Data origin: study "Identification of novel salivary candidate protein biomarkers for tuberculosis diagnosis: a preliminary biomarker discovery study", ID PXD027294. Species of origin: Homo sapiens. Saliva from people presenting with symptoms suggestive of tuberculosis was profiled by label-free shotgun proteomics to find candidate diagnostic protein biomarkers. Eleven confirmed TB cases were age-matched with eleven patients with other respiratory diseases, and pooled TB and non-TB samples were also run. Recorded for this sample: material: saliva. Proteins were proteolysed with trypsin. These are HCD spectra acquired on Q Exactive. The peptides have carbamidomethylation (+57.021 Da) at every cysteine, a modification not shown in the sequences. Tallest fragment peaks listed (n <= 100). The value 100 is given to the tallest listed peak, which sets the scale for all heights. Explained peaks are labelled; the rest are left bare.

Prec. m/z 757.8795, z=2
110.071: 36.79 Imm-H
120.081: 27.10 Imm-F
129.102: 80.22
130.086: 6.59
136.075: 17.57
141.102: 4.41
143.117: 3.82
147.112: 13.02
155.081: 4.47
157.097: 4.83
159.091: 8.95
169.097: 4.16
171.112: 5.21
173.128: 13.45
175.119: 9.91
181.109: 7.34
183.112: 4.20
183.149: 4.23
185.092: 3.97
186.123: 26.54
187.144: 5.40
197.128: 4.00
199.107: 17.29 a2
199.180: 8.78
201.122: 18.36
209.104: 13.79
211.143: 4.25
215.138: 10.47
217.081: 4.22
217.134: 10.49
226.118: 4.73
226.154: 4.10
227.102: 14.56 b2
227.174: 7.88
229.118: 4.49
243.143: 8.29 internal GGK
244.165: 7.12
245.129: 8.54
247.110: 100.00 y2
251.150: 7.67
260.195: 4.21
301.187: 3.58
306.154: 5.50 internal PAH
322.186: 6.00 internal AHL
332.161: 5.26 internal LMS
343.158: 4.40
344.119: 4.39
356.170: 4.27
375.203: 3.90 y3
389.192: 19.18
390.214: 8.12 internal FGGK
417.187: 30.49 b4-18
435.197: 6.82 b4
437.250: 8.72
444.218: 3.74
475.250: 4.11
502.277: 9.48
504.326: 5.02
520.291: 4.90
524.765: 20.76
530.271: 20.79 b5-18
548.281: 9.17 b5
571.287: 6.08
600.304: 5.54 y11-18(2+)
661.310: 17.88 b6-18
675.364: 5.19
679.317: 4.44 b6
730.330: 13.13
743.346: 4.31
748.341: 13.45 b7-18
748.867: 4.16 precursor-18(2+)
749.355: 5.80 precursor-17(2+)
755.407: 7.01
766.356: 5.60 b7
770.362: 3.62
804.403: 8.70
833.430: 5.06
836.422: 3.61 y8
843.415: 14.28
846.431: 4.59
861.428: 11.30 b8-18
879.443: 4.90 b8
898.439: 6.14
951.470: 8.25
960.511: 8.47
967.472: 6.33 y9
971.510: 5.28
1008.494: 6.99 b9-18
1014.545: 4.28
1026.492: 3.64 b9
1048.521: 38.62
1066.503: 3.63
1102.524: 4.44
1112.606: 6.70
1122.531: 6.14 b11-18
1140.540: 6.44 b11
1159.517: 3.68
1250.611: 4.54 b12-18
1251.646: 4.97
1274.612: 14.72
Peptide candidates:
1) EPAHLMSLFGGKPM - 99%
PTMs: none | Molecular formula: C68H107N17O18S2 | Theoretical neutral mass: 1513.7421 Da | Mass error: +1.5 ppm | Bonds covered: 9 of 13 | Cleavage: one end was not made by the enzyme